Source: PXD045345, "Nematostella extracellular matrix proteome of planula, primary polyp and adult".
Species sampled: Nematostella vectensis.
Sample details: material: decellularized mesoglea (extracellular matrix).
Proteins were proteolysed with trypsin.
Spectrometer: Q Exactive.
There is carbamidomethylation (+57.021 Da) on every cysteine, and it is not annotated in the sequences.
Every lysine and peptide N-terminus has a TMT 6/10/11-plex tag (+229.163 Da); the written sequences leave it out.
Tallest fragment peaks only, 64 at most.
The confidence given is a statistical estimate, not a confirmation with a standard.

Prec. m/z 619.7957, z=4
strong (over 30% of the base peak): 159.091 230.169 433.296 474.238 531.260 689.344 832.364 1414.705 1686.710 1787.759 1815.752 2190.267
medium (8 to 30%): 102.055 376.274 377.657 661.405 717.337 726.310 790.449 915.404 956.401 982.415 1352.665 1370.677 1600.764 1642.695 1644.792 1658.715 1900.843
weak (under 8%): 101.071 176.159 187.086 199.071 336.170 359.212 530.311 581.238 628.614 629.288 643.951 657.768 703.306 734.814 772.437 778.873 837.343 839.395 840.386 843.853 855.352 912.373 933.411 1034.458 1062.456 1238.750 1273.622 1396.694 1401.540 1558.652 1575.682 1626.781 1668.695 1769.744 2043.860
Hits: no confident match
Observed mass: 2475.154 Da